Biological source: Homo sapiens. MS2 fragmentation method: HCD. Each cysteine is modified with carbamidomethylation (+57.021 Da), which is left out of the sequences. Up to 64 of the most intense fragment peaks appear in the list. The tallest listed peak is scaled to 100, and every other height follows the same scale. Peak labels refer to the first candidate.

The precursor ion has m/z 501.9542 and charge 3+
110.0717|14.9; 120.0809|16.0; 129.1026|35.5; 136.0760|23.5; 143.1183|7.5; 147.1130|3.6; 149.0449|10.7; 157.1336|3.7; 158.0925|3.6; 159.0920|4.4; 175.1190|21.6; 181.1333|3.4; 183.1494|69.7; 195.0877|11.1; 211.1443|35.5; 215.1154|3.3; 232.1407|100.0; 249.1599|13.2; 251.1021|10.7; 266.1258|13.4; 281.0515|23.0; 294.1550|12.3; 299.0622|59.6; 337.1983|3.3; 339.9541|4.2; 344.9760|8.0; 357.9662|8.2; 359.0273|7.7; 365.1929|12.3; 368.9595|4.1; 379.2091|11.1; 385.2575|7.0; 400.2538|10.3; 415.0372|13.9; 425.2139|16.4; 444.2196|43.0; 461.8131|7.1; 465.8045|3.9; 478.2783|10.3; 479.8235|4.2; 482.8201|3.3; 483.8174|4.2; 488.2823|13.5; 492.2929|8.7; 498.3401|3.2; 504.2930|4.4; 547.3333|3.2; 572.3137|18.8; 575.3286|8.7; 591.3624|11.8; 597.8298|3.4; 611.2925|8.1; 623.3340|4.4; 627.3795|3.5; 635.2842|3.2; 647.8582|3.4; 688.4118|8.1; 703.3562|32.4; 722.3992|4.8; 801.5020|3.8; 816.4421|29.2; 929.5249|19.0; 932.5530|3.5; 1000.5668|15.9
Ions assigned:
175.1190	y1 +R
232.1407	y2 +G
444.2196	y4 +PD
572.3137	y5 +K
703.3562	y6 +M
816.4421	y7 +L
929.5249	y8 +L
1000.5668	y9 +A
597.8298	y11++ +GH
211.1443	b2 +PL
504.2930	b5 +VGH
575.3286	b6 +A
688.4118	b7 +L
801.5020	b8 +L
158.0925	y1-NH3
215.1154	y2-NH3
183.1494	a2
547.3333	a6
195.0877	int(GH)
266.1258	int(GHA)
294.1550	int(VGH)
365.1929	int(VGHA)
379.2091	int(GHAL)
110.0717	Imm-H
Ranked matches:
#1 PLVGHALLMKPDGR [high, 99%]
Chemical formula: C67H114N20O17S
Calculated monoisotopic mass: 1502.8392 Da
Error: +1.1 ppm
Share of listed intensity explained: 56%
Bonds covered: 10 of 13
From protein: Cytochrome P450 4V2 (CYP4V2, Q6ZWL3)
Protein positions: 58-71
Precursor neutral mass: 1502.841 Da